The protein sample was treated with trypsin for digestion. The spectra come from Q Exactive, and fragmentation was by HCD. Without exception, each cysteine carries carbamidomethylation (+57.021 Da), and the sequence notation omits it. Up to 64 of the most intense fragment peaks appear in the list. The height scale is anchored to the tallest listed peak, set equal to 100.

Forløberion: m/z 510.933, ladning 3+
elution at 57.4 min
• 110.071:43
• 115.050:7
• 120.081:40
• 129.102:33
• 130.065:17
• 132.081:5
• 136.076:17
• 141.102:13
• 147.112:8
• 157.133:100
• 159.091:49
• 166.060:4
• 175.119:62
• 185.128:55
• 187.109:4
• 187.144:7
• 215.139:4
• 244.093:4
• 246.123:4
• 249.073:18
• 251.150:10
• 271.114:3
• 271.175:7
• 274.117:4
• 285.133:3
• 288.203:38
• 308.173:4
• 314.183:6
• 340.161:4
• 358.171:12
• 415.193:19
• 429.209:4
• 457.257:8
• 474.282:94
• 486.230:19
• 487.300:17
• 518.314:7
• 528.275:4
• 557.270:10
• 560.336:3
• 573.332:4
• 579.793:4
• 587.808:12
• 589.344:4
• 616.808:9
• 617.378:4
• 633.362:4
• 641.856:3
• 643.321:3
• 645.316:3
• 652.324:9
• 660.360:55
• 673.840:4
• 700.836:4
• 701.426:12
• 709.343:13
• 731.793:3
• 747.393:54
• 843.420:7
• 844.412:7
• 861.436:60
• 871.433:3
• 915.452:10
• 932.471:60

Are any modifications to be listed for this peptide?
Yes. Reportable: a diglycine remnant of ubiquitin on K5.

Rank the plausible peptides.
1. LAGDK[GG]ANSWWLR, 0.99

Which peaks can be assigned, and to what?
157.133 a2, 159.091 W immonium, 175.119 y1, 185.128 b2, 244.093 int(AGD), 246.123 int(SW-CO), 271.175 y2-NH3, 274.117 int(SW), 288.203 y2, 314.183 int(K[GG]A), 358.171 int(DK[GG]), 415.193 int(GDK[GG]), 429.209 int(DK[GG]A), 457.257 y3-NH3, 474.282 y3, 486.230 int(AGDK[GG]), 587.808 y8 2+, 645.316 y9 2+, 660.360 y4, 700.836 y11-NH3 2+, 747.393 y5, 843.420 y6-H2O, 844.412 y6-NH3, 861.436 y6, 871.433 b8, 915.452 y7-NH3, 932.471 y7

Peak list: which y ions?
y1, y2, y3, y4, y5, y6, y7, y8 and y9.